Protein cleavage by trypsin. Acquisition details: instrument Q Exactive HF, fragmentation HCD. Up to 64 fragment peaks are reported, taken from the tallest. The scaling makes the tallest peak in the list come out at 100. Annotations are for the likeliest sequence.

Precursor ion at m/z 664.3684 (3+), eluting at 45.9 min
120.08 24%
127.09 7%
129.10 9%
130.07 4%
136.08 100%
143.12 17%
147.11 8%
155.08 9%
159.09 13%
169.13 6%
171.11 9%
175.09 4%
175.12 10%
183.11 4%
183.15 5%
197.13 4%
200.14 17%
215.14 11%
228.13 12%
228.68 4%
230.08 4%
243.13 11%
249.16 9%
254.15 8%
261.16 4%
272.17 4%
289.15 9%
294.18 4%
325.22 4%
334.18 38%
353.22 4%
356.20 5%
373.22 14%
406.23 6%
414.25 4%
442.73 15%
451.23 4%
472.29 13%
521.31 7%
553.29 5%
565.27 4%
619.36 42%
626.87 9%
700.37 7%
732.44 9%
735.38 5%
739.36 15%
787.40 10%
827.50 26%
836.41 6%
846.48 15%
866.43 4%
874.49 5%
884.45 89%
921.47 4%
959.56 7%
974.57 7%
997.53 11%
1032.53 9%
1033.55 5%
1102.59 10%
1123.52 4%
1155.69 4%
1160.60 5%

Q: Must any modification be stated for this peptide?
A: Negative.

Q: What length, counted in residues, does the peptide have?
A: 18 amino acid residues.

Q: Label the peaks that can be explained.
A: 175.12: y1, 373.22: y3, 472.29: y4, 619.36: y5, 732.44: y6, 846.48: y7, 959.56: y8, 1155.69: y10, 626.87: y11^2, 155.08: b2, 254.15: b3, 353.22: b4, 739.36: b7, 836.41: b8, 1032.53: b10, 356.20: y3-NH3, 228.13: y4-NH3^2, 521.31: y9-NH3^2, 127.09: a2, 325.22: a4, 294.18: int PPV, 120.08: immonium F

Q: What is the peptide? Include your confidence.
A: GPVVEEQPPVLNIFVPTR, probability 99%

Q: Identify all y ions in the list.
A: y1, y3, y4, y5, y6, y7, y8, y10 and y11.